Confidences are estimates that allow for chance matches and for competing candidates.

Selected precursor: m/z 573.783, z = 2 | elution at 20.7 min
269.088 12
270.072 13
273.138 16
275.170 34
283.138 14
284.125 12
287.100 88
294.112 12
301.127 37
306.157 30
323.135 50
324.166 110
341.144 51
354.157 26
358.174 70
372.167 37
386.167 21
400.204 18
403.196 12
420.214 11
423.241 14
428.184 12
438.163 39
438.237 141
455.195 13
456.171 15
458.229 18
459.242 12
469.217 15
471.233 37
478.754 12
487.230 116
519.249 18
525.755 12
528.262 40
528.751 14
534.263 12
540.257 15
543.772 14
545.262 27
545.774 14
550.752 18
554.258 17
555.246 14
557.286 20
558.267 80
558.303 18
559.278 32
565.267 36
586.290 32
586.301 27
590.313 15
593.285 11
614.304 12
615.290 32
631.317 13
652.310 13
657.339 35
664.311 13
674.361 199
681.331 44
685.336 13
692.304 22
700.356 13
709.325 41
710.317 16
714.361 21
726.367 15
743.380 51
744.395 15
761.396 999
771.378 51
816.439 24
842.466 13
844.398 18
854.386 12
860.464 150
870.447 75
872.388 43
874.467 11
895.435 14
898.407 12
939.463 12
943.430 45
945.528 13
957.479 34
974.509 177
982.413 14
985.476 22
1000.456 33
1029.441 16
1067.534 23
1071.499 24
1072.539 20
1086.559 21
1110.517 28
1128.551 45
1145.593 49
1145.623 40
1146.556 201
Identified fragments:
275.17	y3
438.24	y4
674.36	y6
761.40	y7
860.46	y8
974.51	y9
545.26	y10++
287.10	b3
386.17	b4
709.33	b7
872.39	b8
943.43	b9
1000.46	b10
558.27	y5-NH3
657.34	y6-NH3
743.38	y7-H2O
842.47	y8-H2O
957.48	y9-NH3
478.75	y9-H2O++
269.09	b3-H2O
270.07	b3-NH3
455.20	b5-H2O
456.17	b5-NH3
554.26	b6-H2O
555.25	b6-NH3
692.30	b7-NH3
854.39	b8-H2O
428.18	b8-NH3++
358.17	a4
681.33	a7
844.40	a8
565.27	prec-NH3++
1146.56	prec
273.14	int(HY-CO)
301.13	int(HY)
306.16	int(SVH-H2O)
324.17	int(SVH)
372.17	int(HYA)
471.23	int(VHYA)
487.23	int(SVHY)
Best match: GDNVSVHYAGK (confidence 0.99)
PTMs: none; Calculated mass: 1145.5465 Da; Intensity explained: 70%; Bond coverage: 9 of 10; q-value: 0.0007; Specificity: one end was not made by the enzyme; Stretches of unproven order: V6-H7

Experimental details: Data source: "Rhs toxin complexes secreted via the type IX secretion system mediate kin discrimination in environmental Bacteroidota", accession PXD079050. The biological material was derived from Chryseobacterium nematophagum. Experimental condition: material: culture supernatant (secreted proteins); time: overnight culture; extract: TCA precipitation. Enzymatic digestion was performed using trypsin. Spectra were acquired on timsTOF HT.